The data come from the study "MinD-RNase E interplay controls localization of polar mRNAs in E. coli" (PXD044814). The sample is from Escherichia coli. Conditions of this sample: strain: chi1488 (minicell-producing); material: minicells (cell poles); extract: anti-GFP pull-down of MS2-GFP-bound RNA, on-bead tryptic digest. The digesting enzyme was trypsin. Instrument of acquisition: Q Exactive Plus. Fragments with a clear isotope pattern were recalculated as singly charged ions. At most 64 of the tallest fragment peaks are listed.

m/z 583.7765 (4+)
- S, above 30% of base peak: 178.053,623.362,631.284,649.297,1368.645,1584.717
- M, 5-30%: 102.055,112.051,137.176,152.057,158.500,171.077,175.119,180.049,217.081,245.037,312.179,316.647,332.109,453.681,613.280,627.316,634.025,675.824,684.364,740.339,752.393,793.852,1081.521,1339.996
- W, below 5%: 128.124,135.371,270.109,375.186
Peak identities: immonium E = 102.055 | y1 = 175.119 | internal SE = 217.081 | y2 = 312.179 | internal SED = 332.109 | internal STVS = 375.186 | y5 = 623.362 | y11^2+ = 627.316 | b6-H2O = 631.284 | b6 = 649.297 | y12-H2O^2+ = 675.824 | b7-CH4SO = 684.364 | y13-H2O^2+ = 740.339 | y6 = 752.393 | y9 = 1081.521 | y12 = 1368.645 | y14 = 1584.717
Peptide: M[Oxidation]KNASTVSEDTASNQEPTLHR
Match confidence: probable
Modified residues: oxidation on M1; Elemental formula: C93H154N30O38S; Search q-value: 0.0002; From protein: Phenylalanine-specific permease (pheP, P24207); Protein's organism: Escherichia coli; Order not shown by the fragments: M1-T6, S8-E9, T11-A12, S13-Q15, P17-L19